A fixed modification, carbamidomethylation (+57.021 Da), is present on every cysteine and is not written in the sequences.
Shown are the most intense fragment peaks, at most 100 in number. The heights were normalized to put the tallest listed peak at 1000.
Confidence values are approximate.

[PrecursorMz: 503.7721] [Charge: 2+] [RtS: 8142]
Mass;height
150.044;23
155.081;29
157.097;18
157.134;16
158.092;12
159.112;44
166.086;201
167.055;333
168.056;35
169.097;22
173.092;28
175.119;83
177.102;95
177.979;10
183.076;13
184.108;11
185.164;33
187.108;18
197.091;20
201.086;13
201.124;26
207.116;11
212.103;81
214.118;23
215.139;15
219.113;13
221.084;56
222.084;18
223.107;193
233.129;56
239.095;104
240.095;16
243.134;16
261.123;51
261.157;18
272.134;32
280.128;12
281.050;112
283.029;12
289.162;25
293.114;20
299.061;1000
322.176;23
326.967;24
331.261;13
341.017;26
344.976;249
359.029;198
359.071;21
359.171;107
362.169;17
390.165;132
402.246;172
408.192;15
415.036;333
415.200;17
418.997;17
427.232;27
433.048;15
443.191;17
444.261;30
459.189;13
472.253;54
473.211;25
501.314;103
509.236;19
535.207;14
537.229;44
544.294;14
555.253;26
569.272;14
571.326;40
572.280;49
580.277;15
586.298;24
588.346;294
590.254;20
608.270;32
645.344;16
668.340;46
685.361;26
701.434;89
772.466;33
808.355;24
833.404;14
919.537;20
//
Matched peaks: 166.086 y1 +F | 223.107 y2 +G | 322.176 y3 +V | 214.118 b2 +VN | 572.280 b5 +PNF | 685.361 b6 +I | 197.091 b2-NH3 | 408.192 b4-NH3 | 555.253 b5-NH3 | 668.340 b6-NH3
Interpretation: VNPNFIVGF
Probability correct: 0.75

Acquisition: This one is from Aquifex aeolicus. Protein cleavage by trypsin. Instrument: Q Exactive, HCD.